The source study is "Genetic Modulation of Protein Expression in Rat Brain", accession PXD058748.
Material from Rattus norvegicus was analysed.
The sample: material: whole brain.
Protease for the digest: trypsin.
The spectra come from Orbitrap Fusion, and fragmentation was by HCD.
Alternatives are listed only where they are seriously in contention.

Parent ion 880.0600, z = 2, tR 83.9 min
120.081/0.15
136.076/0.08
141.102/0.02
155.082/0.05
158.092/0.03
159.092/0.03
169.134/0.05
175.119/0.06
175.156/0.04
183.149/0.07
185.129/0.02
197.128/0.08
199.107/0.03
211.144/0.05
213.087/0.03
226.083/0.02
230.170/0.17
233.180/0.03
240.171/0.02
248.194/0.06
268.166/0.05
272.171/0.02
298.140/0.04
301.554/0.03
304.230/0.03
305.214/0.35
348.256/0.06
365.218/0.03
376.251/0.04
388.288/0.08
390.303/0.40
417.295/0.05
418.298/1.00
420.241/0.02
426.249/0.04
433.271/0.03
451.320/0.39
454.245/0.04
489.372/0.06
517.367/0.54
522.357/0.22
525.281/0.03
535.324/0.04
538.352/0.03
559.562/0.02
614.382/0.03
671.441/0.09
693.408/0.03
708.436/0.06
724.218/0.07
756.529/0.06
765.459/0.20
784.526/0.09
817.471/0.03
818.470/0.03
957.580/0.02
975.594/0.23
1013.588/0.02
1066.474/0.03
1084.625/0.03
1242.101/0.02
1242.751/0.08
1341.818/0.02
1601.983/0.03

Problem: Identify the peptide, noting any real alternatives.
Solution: {"(tmtpro)-IVPGLPLGWAK(tmtpro)": "99%"}

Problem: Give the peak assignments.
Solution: [(155.082, "int PG"), (159.092, "Imm-W"), (169.134, "int VP-CO"), (183.149, "int LP-CO"), (197.128, "int VP"), (211.144, "int LP"), (268.166, "int PGL"), (305.214, "tag ion"), (365.218, "int PGLP"), (390.303, "a_1"), (418.298, "b_1"), (451.320, "y_1"), (454.245, "int PLGW"), (489.372, "a_2"), (517.367, "b_2"), (522.357, "y_2"), (525.281, "int PLGWA"), (535.324, "int PGLPLG"), (671.441, "b_4"), (708.436, "y_3"), (756.529, "a_5"), (765.459, "y_4"), (784.526, "b_5"), (975.594, "y_6"), (1242.751, "y_9"), (1341.818, "y_10")]

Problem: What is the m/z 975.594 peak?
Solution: Assignment for m/z 975.594: y_6, i.e. the last 6 residues (PLGWAK), charge 1+.